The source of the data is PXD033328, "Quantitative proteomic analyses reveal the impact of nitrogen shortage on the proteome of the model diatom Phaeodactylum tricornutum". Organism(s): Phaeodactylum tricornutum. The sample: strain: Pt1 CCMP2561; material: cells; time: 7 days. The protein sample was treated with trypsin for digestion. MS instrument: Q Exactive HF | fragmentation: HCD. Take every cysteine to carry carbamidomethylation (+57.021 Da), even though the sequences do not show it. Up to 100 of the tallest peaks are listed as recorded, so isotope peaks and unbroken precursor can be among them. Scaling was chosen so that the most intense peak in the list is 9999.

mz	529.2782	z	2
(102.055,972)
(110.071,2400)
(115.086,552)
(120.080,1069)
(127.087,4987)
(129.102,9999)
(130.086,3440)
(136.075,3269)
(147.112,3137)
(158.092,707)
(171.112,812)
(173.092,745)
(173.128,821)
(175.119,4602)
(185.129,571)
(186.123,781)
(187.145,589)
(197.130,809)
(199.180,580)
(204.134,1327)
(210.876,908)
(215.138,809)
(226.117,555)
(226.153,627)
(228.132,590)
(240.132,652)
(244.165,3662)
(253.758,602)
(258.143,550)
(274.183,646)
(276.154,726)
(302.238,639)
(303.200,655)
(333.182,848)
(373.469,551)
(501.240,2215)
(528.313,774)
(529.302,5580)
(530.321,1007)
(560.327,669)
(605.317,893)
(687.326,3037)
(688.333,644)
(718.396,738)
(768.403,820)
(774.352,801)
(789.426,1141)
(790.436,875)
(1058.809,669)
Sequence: LGLSPEQGEK (confidence 0.99)
Mods: none; Formula: C45H76N12O17; Error: -3.1 ppm; Intensity explained: 32%; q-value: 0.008; Precursor neutral mass: 1056.542 Da; Order not fixed by the main ion series: L1-G2, P5-G8
Peak annotations: 147.112 (y1+), 276.154 (y2+), 687.326 (y6+), 774.352 (y7+), 171.112 (b2+), 129.102 (y1-H2O+), 130.086 (y1-NH3+), 258.143 (y2-H2O+), 102.055 (immonium E), 688.333 (y6+ isotope)